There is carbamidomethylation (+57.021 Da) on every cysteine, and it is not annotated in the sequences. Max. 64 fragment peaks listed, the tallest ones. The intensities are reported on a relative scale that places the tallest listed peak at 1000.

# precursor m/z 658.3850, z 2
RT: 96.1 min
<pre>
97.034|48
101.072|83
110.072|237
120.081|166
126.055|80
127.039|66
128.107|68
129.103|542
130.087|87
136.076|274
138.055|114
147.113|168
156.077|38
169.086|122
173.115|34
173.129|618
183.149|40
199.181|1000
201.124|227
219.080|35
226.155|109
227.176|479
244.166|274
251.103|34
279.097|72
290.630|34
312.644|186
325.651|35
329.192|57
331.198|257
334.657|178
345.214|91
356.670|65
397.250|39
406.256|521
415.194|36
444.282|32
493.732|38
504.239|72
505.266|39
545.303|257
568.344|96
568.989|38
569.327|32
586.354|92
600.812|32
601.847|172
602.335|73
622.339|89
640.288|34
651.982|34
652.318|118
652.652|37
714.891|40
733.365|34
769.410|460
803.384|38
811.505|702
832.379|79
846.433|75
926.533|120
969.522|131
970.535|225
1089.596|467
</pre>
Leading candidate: IIYDPKLQTPK
Probability: 0.99
Calculated monoisotopic mass: 1314.7547 Da
Mass error: +0.5 ppm
Protein: Copper-transporting ATPase 1 (ATP7A, Q04656)
Taxon: Homo sapiens
What each peak is:
147.113	y1
244.166	y2
345.214	y3
586.354	y5
811.505	y7
406.256	y7 2+
926.533	y8
1089.596	y9
545.303	y9 2+
601.847	y10 2+
227.176	b2
505.266	b4
129.103	y1-H2O
130.087	y1-NH3
226.155	y2-H2O
568.344	y5-H2O
569.327	y5-NH3
397.250	y7-H2O 2+
199.181	a2
251.103	internal YD-CO
279.097	internal YD
101.072	imm Q
136.076	imm Y

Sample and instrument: The origin of the sample is Homo sapiens. Conditions of this sample: material: glioblastoma cell line cells. The technique used to fragment the peptides was HCD.